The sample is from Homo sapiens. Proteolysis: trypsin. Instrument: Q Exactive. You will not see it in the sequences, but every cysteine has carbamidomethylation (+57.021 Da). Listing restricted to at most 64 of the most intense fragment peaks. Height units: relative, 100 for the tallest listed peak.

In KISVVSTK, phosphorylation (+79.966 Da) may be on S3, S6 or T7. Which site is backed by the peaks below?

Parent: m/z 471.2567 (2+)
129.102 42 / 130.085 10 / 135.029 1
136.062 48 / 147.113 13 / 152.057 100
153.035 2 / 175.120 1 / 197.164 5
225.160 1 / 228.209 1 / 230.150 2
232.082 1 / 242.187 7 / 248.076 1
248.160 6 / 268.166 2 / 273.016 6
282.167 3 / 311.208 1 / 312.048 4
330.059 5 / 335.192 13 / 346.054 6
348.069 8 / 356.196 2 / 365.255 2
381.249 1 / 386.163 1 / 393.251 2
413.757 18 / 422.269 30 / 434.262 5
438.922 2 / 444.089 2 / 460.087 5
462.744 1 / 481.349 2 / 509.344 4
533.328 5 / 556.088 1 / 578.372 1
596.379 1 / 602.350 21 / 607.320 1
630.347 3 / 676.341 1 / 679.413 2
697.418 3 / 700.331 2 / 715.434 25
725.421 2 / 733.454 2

Ion evidence (y3 at 335.192, y4 at 434.262 and y5 at 533.328) fits S3, not S6. A modification at S3 accounts for y2 at 248.160, y3 at 335.192 and y4 at 434.262, whereas one at T7 does not. It is on S3, making the peptide KIS(+79.97)VVSTK.

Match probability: 0.99
Peak identities: 129.102 (y1-H2O), 130.085 (y1-NH3), 147.113 (y1), 225.160 (b2-NH3), 230.150 (y2-H2O), 242.187 (b2), 248.160 (y2), 311.208 (b3-H3PO4), 335.192 (y3), 422.269 (parent-H3PO4(2+)), 434.262 (y4), 462.744 (parent-NH3(2+)), 509.344 (b5-H3PO4), 533.328 (y5), 596.379 (b6-H3PO4), 602.350 (y6-H3PO4), 607.320 (b5), 676.341 (b6-H2O), 697.418 (b7-H3PO4), 700.331 (y6), 715.434 (y7-H3PO4)